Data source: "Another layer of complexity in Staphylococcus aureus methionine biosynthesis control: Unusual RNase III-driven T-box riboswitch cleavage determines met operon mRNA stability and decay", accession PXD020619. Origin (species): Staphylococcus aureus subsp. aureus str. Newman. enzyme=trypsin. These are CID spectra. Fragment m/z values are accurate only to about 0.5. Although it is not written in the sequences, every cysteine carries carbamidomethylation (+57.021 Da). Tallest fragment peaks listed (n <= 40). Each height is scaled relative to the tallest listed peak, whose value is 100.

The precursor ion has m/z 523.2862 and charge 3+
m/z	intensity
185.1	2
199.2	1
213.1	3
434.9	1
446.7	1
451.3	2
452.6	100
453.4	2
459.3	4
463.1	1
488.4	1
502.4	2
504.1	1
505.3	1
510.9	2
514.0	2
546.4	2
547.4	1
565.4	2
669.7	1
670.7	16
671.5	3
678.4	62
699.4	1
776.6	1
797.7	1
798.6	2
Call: VIPEIDGKLDGGAQR
Probability correct: 90%
Runners-up: none
Modifications: none
Share of listed intensity explained: 77%
Bonds covered: 2 of 14
Neutral mass: 1566.837 Da
Marked peaks:
| m/z | ion |
|---|---|
| 452.6 | y(13)+++ |
| 678.4 | y(13)++ |
| 213.1 | b(2) |
| 565.4 | y(11)++ |
| 185.1 | a(2) |